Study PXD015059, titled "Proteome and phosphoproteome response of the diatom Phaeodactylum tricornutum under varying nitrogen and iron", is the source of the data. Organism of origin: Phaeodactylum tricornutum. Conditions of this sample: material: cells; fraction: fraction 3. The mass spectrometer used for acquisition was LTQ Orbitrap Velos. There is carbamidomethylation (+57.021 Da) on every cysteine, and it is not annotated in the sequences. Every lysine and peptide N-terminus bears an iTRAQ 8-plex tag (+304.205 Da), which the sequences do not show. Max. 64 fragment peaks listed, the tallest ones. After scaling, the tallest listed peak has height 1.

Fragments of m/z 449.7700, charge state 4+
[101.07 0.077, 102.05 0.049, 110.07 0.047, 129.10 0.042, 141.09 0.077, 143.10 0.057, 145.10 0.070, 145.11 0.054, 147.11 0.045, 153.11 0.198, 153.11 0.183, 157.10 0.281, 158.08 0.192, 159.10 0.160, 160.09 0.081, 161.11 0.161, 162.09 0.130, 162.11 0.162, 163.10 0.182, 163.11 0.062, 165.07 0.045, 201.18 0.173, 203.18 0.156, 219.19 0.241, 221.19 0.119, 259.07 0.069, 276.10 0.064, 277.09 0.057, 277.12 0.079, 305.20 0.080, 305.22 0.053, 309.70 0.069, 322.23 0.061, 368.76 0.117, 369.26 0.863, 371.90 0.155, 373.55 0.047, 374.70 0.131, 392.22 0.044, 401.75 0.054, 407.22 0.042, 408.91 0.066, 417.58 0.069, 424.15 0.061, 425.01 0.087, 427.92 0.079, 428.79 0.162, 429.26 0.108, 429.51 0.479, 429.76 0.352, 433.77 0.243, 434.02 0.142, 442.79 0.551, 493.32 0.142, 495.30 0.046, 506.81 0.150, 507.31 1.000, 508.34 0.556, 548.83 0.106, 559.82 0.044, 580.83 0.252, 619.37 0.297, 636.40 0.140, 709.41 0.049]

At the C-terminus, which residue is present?
K (lysine).

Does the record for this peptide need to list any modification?
Yes. Mods: oxidation on M4.

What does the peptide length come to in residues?
Its length is 7 residues.

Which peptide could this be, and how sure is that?
#1 KFEM[Oxidation]QGK | 0.99

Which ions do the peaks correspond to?
101.07 -> imm. Q; 102.05 -> imm. E; 305.22 -> tag ion; 369.26 -> b1²⁺; 392.22 -> y4²⁺; 424.15 -> internal-FEM[Oxidation]; 433.77 -> p-CH4SO⁴⁺; 434.02 -> p-CH4SO⁴⁺ isotope; 442.79 -> b2²⁺; 507.31 -> b3²⁺; 508.34 -> y2; 580.83 -> b4²⁺; 619.37 -> y3-NH3; 636.40 -> y3

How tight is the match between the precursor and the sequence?
The calculated m/z equals 449.7680; accordingly, the error equals +4.4 ppm.

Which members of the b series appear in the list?
b1, b2, b3 and b4.

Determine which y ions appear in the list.
y2, y3 and y4.

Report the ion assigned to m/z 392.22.
m/z 392.22 represents y4²⁺, namely the last 4 residues (MQGK), charge 2+.